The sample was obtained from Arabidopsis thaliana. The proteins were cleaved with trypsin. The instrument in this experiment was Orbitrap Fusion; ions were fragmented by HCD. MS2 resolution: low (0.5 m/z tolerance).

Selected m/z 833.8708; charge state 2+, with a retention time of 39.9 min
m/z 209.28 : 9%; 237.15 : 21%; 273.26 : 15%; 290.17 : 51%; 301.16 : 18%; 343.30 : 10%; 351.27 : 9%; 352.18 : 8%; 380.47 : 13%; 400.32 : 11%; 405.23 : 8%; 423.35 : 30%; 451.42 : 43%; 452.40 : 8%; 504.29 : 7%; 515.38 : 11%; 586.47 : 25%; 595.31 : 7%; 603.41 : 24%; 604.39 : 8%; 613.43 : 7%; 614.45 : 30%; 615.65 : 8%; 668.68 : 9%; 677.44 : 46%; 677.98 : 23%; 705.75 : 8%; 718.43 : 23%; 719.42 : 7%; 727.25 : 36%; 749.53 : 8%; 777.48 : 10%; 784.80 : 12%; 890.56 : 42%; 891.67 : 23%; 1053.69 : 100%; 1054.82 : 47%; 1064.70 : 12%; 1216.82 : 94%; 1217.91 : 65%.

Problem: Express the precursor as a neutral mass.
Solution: Evaluating 2 × (m/z − 1.00728) gives 1665.727 Da.

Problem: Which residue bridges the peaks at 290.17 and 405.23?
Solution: A residue mass of 115.03, that of aspartate (D), matches the observed gap of 115.06.

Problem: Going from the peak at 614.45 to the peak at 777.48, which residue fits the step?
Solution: A residue mass of 163.06, that of tyrosine (Y), matches the observed gap of 163.03.

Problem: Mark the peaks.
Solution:
290.17 → y2
405.23 → y3
504.29 → y4
603.41 → y5
718.43 → y6
890.56 → y8
1053.69 → y9
1216.82 → y10
677.44 → y11^2
727.25 → y12^2
784.80 → y13^2
451.42 → b4
614.45 → b5
777.48 → b6
1064.70 → b9
273.26 → y2-NH3
668.68 → y11-H2O^2
423.35 → a4
749.53 → a6
586.47 → a5 or y5-NH3
452.40 → b4 M+1
604.39 → y5 M+1
719.42 → y6 M+1
891.67 → y8 M+1
1054.82 → y9 M+1
1217.91 → y10 M+1

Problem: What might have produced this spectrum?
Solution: VDVHYYGDDVVDDR
P(correct): 99%

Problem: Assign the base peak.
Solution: The ion observed at m/z 1053.69 is y9. It represents the last 9 residues (YGDDVVDDR), charge 1+.

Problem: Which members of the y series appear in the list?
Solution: y2, y3, y4, y5, y6, y8, y9, y10, y11, y12 and y13.

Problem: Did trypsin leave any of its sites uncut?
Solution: Zero.

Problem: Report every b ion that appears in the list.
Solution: b4, b5, b6 and b9.